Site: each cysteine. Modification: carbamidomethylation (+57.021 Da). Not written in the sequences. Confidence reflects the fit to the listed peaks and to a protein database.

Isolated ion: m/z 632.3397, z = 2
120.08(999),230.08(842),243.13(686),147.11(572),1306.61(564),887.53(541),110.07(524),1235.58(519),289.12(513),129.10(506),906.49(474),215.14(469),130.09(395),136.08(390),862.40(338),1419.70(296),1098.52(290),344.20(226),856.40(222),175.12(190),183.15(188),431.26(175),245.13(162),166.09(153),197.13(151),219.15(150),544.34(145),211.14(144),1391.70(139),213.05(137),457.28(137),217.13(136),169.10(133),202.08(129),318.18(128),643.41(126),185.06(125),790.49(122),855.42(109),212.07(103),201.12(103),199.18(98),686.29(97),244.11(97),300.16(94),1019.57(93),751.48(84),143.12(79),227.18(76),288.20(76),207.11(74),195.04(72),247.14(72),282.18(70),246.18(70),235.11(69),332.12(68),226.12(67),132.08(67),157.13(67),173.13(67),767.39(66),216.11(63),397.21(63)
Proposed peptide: DNFPFVILGNK
How sure: 99%
Modified residues: none
Elemental formula: C60H90N14O16
Monoisotopic mass: 1262.6659 Da
Precursor error: -0.9 ppm
Bonds covered: 8 of 10
Neutral mass: 1262.665 Da
Peptide ends: one end was not made by the enzyme
Interpreted peaks: 147.11 [y1]; 318.18 [y3]; 431.26 [y4]; 544.34 [y5]; 643.41 [y6]; 790.49 [y7]; 887.53 [y8]; 230.08 [b2]; 129.10 [y1-H2O]; 130.09 [y1-NH3]; 212.07 [b2-H2O]; 213.05 [b2-NH3]; 202.08 [a2]; 344.20 [int PFV]; 457.28 [int PFVI]; 120.08 [Imm-F]

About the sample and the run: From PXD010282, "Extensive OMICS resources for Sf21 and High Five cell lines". The study covers Spodoptera frugiperda and Trichoplusia ni. Recorded for this sample: strain: Sf21; material: cells; extract: tryptic peptides, high pH reversed-phase prefractionated; method: MaxQuant Andromeda peak list, HCD FTMS. Enzyme used for proteolysis: trypsin. Where isotope peaks gave a fragment's charge, it was converted to its singly charged m/z.